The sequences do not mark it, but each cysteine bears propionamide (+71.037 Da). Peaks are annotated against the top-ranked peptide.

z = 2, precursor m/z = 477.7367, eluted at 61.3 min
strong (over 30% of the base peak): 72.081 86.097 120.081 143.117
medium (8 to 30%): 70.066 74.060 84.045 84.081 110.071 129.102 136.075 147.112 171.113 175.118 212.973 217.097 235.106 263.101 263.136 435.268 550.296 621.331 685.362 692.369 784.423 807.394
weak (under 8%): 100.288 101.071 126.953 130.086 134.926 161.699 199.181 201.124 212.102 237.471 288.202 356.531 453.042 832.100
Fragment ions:
86.097,immonium L/I
120.081,immonium F
175.118,y1
235.106,a2
263.101,b2
288.202,y2
435.268,y3
550.296,y4
621.331,y5
692.369,y6
807.394,y7
Possible peptides:
1. FDAADFIR (0.99)
Chemical formula: C44H63N11O13 | Matched intensity: 48% | Bond coverage: 7 of 7 | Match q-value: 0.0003 | Neutral mass: 953.459 Da

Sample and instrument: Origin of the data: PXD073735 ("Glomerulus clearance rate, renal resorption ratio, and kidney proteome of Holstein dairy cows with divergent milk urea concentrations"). Species: Bos taurus. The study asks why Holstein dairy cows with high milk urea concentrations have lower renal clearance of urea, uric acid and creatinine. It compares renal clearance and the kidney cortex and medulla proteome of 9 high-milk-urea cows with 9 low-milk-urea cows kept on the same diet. The proteins underwent trypsin digestion. The mass spectrometer used for acquisition was Q Exactive HF.